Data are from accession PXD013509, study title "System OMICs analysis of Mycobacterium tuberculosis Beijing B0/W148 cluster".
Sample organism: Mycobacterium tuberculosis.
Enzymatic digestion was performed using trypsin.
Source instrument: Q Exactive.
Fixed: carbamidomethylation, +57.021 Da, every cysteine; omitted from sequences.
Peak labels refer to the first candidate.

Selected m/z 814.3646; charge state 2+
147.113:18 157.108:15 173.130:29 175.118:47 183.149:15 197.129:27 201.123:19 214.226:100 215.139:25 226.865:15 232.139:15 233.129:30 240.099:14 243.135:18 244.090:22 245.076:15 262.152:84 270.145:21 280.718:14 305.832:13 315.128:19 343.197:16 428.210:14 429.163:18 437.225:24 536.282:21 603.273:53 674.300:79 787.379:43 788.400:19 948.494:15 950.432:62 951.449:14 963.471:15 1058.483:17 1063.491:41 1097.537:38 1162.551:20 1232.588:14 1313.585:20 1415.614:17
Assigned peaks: y1-H2O+ = 157.108, y1+ = 175.118, y2+ = 262.152, b3+ = 315.128, internal PEDS = 429.163, y5+ = 603.273, y6+ = 674.300, y9+ = 1097.537, y11+ = 1313.585
Possible sequences:
- GEQDTFYIAPEDSR (confidence 0.90)
Formula: C70H102N18O27
Calculated monoisotopic mass: 1626.7162 Da
Share of listed intensity explained: 33%
Neutral mass: 1626.715 Da